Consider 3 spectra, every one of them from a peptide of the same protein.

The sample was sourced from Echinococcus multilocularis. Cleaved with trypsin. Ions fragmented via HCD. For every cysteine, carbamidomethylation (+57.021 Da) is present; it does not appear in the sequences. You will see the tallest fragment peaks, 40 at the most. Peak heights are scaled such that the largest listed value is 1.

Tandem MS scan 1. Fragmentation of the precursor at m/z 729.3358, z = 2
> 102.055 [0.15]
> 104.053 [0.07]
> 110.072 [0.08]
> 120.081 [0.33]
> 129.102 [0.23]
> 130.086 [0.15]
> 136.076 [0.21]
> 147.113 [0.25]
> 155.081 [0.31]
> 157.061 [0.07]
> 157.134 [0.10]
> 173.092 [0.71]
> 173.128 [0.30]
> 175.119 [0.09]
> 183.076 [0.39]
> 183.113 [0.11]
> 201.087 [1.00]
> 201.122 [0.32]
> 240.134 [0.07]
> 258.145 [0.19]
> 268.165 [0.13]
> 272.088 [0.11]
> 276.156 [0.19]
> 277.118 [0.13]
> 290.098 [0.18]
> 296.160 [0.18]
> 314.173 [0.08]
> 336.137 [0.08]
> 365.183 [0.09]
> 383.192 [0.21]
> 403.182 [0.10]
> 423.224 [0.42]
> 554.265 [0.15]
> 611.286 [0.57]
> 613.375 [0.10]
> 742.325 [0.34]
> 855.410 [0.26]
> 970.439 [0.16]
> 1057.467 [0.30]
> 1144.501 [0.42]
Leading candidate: EALSSDLMGMFEK, 0.99
Fragment ions: 102.055: a1 | 104.053: Imm-M | 120.081: Imm-F | 129.102: y1-18 | 130.086: y1-17 | 147.113: y1 | 173.092: a2 | 173.128: int. LS-28 | 183.076: b2-18 | 183.113: int. LS-18 | 201.087: b2 | 201.122: int. LS | 258.145: y2-18 | 272.088: int. SSD-18 | 276.156: y2 | 277.118: int. FE | 290.098: int. SSD | 296.160: b3-18 | 314.173: b3 | 336.137: int. GMF | 383.192: b4-18 | 403.182: int. LSSD | 423.224: y3 | 554.265: y4 | 611.286: y5 | 742.325: y6 | 855.410: y7 | 970.439: y8 | 1057.467: y9 | 1144.501: y10

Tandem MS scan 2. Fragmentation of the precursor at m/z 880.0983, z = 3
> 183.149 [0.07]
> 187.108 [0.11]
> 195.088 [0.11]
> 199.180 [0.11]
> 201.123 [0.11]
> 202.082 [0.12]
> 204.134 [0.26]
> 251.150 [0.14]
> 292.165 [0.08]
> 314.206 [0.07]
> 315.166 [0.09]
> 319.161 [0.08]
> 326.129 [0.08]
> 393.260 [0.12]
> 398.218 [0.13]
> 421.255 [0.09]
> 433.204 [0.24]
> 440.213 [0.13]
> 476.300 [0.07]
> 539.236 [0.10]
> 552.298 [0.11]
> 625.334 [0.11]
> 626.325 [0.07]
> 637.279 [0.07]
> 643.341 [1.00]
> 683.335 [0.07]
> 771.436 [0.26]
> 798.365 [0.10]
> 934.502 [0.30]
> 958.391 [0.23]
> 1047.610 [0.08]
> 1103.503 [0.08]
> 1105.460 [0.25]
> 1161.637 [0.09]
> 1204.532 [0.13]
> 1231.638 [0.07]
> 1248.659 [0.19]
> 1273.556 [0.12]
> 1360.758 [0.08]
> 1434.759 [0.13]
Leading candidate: LLGHMMDCFVSVSNLYKPINDGK, 0.99
Fragment ions: 187.108: y2-17 | 195.088: int. GH | 199.180: a2 | 202.082: int. SN | 204.134: y2 | 292.165: int. YK | 315.166: int. SNL | 319.161: y3 | 326.129: int. GHM | 393.260: a4 | 421.255: b4 | 433.204: y4 | 440.213: int. PIND | 552.298: b5 | 625.334: y6-18 | 637.279: b11-18(2+) | 643.341: y6 | 683.335: b6 | 771.436: y7 | 798.365: b7 | 934.502: y8 | 958.391: b8 | 1105.460: b9 | 1161.637: y10 | 1204.532: b10 | 1231.638: y11-17 | 1248.659: y11 | 1273.556: b11-18 | 1434.759: y13

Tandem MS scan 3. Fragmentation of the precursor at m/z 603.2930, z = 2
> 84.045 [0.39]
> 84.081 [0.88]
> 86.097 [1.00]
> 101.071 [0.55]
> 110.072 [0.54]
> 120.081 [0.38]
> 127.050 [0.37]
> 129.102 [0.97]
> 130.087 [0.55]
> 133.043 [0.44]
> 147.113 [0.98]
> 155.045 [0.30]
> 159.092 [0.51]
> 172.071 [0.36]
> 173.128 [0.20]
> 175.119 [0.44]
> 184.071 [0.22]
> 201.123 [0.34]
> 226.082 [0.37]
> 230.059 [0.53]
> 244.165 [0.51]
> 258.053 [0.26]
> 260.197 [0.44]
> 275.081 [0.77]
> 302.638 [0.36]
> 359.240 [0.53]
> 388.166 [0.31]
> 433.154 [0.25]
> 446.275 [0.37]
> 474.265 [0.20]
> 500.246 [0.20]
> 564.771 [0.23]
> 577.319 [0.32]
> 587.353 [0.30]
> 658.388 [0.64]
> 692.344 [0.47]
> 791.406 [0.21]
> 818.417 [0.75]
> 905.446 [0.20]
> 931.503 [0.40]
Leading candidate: CNLCALDAIR, 0.99
Fragment ions: 86.097: Imm-L/I | 133.043: a1 | 175.119: y1 | 258.053: b2-17 | 275.081: b2 | 359.240: y3 | 388.166: b3 | 474.265: y4 | 587.353: y5 | 658.388: y6 | 818.417: y7 | 931.503: y8

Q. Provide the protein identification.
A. Rab GDP dissociation inhibitor (EmuJ_000767200, A0A068YD19).

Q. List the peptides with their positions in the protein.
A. EALSSDLMGMFEK (129-141), CNLCALDAIR (203-212), LLGHMMDCFVSVSNLYKPINDGK (377-399).

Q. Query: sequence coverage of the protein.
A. 46/447 residues (10%).